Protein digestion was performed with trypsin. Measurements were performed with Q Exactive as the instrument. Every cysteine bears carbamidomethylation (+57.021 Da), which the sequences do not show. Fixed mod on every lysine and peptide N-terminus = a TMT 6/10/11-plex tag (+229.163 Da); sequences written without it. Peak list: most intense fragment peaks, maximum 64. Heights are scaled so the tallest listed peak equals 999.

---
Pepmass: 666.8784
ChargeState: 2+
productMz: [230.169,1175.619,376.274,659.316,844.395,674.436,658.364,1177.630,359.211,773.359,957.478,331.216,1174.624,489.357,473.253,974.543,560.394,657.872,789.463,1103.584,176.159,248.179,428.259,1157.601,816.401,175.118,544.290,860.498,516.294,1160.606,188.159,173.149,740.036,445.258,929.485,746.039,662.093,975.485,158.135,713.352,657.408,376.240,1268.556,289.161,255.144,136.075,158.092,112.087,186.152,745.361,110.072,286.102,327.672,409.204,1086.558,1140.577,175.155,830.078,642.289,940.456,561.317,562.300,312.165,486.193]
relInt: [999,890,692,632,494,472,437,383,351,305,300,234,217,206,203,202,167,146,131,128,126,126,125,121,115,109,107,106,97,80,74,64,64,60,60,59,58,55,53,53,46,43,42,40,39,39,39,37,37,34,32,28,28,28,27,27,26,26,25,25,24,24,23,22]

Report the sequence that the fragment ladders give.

The 2+ precursor ion, m/z 666.8784, has neutral mass 1331.742 Da.

y ions, from the C-terminus, starting at water plus a proton (19.018):
y1 376.274: +357.256 = K(+229.16)
y2 489.357: +113.083 = L/I
y3 560.394: +71.037 = A
y4 674.436: +114.042 = N
y5 789.463: +115.027 = D
y6 860.498: +71.035 = A
y7 974.543: +114.045 = N
Difference between MH+ and the last y ion: 358.21 = E with the terminal +229.16

b ions read from the N-terminal end; the starting point is a proton (1.007):
b1 359.211: +358.204 = E with the terminal +229.16
b2 473.253: +114.042 = N
b3 544.290: +71.037 = A
b4 659.316: +115.026 = D
b5 773.359: +114.043 = N
b6 844.395: +71.036 = A
b7 957.478: +113.083 = L/I
From: last b ion; to: whole peptide (MH+ - H2O); difference: 357.26 = K(+229.16)

Peptide: ENADNAIK | calculated mass: 1331.745 Da. The mass differences alone cannot distinguish L from I.

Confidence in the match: 99%
Matched peaks: 230.169 is intact tag | 331.216 is a1 | 359.211 is b1 | 376.274 is y1 | 445.258 is a2 | 473.253 is b2 | 489.357 is y2 | 516.294 is a3 | 544.290 is b3 | 560.394 is y3 | 642.289 is b4-NH3 | 657.408 is y4-NH3 | 657.872 is parent-H2O^2+ | 658.364 is parent-NH3^2+ | 659.316 is b4 | 674.436 is y4 | 745.361 is a5 | 773.359 is b5 | 789.463 is y5 | 816.401 is a6 | 844.395 is b6 | 860.498 is y6 | 929.485 is a7 | 940.456 is b7-NH3 | 957.478 is b7 | 974.543 is y7